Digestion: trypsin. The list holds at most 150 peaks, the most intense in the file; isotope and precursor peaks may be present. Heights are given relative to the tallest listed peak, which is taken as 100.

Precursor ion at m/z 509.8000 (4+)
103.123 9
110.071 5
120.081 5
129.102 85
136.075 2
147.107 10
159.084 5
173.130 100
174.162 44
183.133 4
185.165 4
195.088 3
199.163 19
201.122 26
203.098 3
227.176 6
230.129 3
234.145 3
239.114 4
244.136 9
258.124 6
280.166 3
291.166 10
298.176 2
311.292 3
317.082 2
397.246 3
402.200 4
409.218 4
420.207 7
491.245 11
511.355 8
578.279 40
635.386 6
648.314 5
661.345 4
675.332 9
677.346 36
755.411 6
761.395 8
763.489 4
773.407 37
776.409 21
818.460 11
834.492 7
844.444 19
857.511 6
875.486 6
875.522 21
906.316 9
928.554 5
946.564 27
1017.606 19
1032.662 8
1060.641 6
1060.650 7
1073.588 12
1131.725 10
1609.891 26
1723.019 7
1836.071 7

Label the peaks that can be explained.
y2 +SK = 234.145; y3 +G = 291.166; y4 +E = 420.207; y5 +A = 491.245; y6 +S = 578.279; y7 +V = 677.346; y8 +V = 776.409; y9 +V = 875.486; y11 +PT = 1073.588; y16 = 1609.891; y18 +II = 1836.071; b2 +TV = 201.122; b10 = 1060.650; y1-H2O = 129.102; y4-H2O = 402.200; b9-NH3 = 946.564; a2 = 173.130; a10 = 1032.662; internal HG = 195.088; internal II = 227.176; internal TH = 239.114; internal PTV-H2O = 280.166; internal PTV = 298.176; internal PTVV = 397.246; internal ITHG = 409.218; imm. H = 110.071

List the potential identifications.
* TVIITHGLKPTVVVSAEGSK [99%]

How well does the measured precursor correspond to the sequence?
The computed m/z is 509.7992; the error is therefore +1.5 ppm.

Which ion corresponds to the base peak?
Identity of m/z 173.130: a2 - the first 2 residues (TV), charge 1+, minus CO.

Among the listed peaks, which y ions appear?
y2, y3, y4, y5, y6, y7, y8, y9, y11, y16 and y18.